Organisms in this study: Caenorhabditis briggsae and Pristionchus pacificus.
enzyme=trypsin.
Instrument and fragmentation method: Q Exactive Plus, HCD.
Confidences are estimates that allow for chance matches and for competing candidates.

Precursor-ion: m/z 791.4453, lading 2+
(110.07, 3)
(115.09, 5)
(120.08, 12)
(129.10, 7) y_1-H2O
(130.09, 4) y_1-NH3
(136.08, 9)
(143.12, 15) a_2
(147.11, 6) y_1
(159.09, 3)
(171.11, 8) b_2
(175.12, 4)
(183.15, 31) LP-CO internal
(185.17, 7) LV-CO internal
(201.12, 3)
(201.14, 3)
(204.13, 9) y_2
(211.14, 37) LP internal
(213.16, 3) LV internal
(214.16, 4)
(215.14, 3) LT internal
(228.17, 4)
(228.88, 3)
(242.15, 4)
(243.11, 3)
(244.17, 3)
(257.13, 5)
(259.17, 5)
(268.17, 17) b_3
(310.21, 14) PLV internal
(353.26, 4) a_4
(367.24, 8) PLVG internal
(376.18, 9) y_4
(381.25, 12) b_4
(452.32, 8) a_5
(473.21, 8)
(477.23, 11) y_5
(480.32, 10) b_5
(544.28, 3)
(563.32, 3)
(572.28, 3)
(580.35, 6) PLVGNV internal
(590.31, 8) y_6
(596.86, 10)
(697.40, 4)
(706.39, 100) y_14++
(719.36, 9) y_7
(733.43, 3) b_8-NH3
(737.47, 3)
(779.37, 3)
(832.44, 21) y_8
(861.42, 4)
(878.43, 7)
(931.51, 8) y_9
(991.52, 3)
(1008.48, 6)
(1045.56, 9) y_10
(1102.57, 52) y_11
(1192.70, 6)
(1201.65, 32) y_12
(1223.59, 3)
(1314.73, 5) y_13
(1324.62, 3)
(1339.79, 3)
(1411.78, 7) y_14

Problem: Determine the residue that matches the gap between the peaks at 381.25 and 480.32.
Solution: The observed gap, 99.07, agrees with the residue mass of valine (V), 99.07.

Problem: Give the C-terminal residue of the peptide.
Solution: Lysine [K].

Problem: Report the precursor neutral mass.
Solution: Mass (neutral) 1580.876 Da, computed as (m/z − 1.00728) × 2.

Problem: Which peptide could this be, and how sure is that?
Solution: GLPLVGNVLELTGDGK - 99%

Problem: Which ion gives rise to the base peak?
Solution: m/z 706.39 corresponds to y_14++, i.e. the last 14 residues (PLVGNVLELTGDGK), charge 2+.

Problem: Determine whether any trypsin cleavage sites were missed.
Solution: None.

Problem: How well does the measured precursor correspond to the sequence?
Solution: The m/z should be 791.4460 in theory, so the error is -0.8 ppm.